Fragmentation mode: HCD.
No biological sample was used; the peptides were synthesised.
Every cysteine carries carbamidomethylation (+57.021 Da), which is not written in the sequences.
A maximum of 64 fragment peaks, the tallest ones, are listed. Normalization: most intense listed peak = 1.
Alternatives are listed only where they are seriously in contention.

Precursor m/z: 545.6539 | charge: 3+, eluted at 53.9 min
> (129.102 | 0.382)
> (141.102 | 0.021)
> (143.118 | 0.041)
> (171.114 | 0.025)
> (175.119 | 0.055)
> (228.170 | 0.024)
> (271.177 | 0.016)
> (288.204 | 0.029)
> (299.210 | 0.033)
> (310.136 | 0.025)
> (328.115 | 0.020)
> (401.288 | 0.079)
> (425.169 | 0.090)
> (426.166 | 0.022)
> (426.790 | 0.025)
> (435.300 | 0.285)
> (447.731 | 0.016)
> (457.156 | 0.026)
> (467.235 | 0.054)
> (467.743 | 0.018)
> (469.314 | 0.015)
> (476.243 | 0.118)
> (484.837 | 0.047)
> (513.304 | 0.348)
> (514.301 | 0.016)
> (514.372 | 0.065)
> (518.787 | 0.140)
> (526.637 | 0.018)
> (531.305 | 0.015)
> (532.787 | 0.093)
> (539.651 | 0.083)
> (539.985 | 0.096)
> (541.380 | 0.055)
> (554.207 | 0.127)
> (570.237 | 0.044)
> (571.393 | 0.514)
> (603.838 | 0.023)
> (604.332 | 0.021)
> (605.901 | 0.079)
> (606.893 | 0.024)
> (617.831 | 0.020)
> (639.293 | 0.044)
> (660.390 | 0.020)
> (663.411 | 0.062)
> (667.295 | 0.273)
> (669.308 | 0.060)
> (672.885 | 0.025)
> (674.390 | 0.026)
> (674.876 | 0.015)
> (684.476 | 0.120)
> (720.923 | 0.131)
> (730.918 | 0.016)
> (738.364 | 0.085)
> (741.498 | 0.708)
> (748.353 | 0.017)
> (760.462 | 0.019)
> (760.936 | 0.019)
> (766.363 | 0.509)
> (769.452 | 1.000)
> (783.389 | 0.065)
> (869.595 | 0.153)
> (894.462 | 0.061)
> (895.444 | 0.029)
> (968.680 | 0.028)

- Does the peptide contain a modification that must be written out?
  No, nothing to report.

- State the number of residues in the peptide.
  Peptide length = 15 residues.

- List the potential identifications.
  PPDDELVKGLGLILR (secure)

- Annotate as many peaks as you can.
  int GL-CO = 143.118; int GL = 171.114; y1+ = 175.119; int VK = 228.170; y2-NH3+ = 271.177; y2+ = 288.204; int KGL = 299.210; b3+ = 310.136; int PDD = 328.115; y3+ = 401.288; b4+ = 425.169; y8-NH3++ = 426.790; y8++ = 435.300; b8++ = 447.731; int PDDE = 457.156; b9-H2O++ = 467.235; b9++ = 476.243; y9++ = 484.837; y14+++ = 513.304; y4+ = 514.372; b10++ = 532.787; precursor-H2O+++ = 539.651; precursor-NH3+++ = 539.985; y10++ = 541.380; b5+ = 554.207; int PDDEL = 570.237; y5+ = 571.393; y11++ = 605.901; b12++ = 617.831; y12++ = 663.411; b6+ = 667.295; int PDDELV = 669.308; b13++ = 674.390; y6+ = 684.476; y13++ = 720.923; b14++ = 730.918; a7+ = 738.364; y7+ = 741.498; b7-H2O+ = 748.353; y14-NH3++ = 760.936; b7+ = 766.363; y14++ = 769.452; y8+ = 869.595; b8+ = 894.462; y9+ = 968.680